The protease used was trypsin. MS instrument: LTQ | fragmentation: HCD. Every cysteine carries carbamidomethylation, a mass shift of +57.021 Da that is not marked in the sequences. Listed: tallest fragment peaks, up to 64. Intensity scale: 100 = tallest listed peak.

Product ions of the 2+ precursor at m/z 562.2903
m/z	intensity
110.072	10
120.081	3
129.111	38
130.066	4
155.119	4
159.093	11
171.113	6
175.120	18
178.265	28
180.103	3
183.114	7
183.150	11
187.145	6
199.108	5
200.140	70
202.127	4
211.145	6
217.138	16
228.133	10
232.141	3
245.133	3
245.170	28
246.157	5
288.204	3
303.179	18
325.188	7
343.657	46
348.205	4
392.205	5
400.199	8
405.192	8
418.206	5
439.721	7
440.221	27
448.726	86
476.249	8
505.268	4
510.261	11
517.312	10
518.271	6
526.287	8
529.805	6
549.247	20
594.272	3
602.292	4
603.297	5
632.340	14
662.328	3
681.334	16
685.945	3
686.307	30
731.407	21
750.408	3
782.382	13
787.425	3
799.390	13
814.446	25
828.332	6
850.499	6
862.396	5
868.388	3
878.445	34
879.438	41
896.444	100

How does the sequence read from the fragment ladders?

Precursor at m/z 562.2903 and 2+, hence neutral mass 1122.566 Da.

y-ion ladder, read starting at the C-terminus, from H2O plus a proton (19.018):
y1 175.120: +156.102 = R
y2 246.157: +71.037 = A
y3 303.179: +57.022 = G
y4 418.206: +115.027 = D
y5 549.247: +131.041 = M
y6 686.307: +137.060 = H
y7 799.390: +113.083 = L/I
y8 896.444: +97.054 = P
What remains between the final y ion and the whole peptide (MH+)? 227.13 = maybe A + R, or L/I + N, or Q + V; order not shown

Reading from the N-terminal end, the b series starts at a proton (1.007):
b2 228.133: +227.126 = maybe A + R, or L/I + N, or Q + V; order not shown
b3 325.188: +97.055 = P

Sequence with mass gaps: [227.126]PLHMDGAR. L stands for leucine or isoleucine, which have the same mass.

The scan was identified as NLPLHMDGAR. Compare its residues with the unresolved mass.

Gap 227.126 -> NL (227.127)
Calculated mass 1122.560 Da; observed 1122.566 Da.

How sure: confident, 99%
Interpreted peaks:
110.07	immonium H
175.12	y1
183.15	LP-CO internal
200.14	a2
211.15	LP internal
228.13	b2
246.16	y2
303.18	y3
325.19	b3
343.66	y6^2
348.21	PLH internal
400.20	y7^2
418.21	y4
448.73	y8^2
505.27	y9^2
549.25	y5
594.27	PLHMD internal
686.31	y6
799.39	y7
896.44	y8